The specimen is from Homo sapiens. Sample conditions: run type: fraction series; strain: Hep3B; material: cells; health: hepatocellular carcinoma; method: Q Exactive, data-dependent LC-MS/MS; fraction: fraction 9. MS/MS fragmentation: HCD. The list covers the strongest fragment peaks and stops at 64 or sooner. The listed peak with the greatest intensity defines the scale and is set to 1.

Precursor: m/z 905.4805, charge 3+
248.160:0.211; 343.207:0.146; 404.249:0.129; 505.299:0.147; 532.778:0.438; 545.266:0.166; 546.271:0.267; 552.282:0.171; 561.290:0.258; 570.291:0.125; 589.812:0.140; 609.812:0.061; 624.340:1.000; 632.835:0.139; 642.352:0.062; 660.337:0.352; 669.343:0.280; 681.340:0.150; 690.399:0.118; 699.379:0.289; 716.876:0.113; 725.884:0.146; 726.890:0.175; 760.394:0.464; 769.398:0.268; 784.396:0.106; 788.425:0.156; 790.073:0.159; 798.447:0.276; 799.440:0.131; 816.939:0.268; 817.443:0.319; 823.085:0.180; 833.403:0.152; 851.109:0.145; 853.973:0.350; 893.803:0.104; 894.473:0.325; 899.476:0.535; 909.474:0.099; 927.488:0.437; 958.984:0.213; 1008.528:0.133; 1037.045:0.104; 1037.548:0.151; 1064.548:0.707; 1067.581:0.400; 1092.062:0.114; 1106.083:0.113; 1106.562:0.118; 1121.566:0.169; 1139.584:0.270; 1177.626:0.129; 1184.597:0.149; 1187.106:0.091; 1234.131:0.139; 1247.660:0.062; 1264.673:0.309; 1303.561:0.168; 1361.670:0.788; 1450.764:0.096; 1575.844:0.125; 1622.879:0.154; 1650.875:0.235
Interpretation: SVRPIHSSTSSPTISIHEVGHTGVTK
ID confidence: confident, 99%
Modified residues: none
Molecular formula: C116H192N36O39
Calculated monoisotopic mass: 2713.4147 Da
Precursor mass error: +1.8 ppm
Explained intensity: 71%
Protein's organism: Homo sapiens
Precursor neutral mass: 2713.420 Da
Peak identities:
248.160,y2
343.207,b3
404.249,y4
505.299,y5
532.778,y10^2+
561.290,b11-H2O^2+
570.291,b11^2+
609.812,b12-H2O^2+
624.340,y6-H2O
632.835,y12^2+
642.352,y6
660.337,b13-H2O^2+
669.343,b13^2+
690.399,b6
699.379,y7
716.876,b14-H2O^2+
725.884,b14^2+
760.394,b15-H2O^2+
769.398,b15^2+
788.425,y15^2+
798.447,y8
816.939,b16-H2O^2+
817.443,b16-NH3^2+
894.473,b17^2+
899.476,precursor-H2O^3+
909.474,y9-H2O
927.488,y9
958.984,b18^2+
1008.528,b19^2+
1037.045,b20^2+
1037.548,b20^2+ isotope
1064.548,y10
1121.566,b11-H2O
1139.584,b11
1177.626,y11
1184.597,b23^2+
1234.131,b24^2+
1264.673,y12
1450.764,b14
1575.844,y15
1622.879,a16
1650.875,b16